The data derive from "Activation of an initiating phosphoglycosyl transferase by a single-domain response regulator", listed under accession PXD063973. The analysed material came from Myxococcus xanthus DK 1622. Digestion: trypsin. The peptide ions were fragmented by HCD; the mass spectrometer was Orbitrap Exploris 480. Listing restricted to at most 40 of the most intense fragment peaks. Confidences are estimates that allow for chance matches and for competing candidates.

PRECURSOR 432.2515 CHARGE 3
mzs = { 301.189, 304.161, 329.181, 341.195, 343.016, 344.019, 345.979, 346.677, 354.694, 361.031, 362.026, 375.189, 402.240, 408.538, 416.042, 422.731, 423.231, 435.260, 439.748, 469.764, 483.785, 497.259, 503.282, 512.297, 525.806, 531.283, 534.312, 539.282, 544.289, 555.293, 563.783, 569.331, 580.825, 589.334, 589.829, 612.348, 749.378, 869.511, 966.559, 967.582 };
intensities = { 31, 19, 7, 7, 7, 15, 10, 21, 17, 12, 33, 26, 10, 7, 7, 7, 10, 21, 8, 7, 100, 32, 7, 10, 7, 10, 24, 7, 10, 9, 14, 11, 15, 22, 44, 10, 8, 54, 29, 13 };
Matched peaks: y3 = 301.189; y4 = 402.240; y5 = 531.283; y8 = 869.511; y8++ = 435.260; y9 = 966.559; y9++ = 483.785; y10++ = 534.312; b3 = 329.181; y10-NH3++ = 525.806; y11-H2O++ = 589.334; y11-NH3++ = 589.829; int. PLKET = 569.331
Match: VQTPPLKETPGK - high
Modifications: none
Formula: C58H99N15O18
Calculated mass: 1293.7293 Da
Matched intensity: 51%
Backbone bonds with an ion: 6 of 11
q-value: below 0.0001
Protein match: Lipoprotein (MXAN_1162, Q1DD51)
Residues: 1039-1050
Protein's organism: Myxococcus xanthus
Precursor neutral mass: 1293.733 Da
Stretches of unproven order: V1-Q2, P5-K7, P10-K12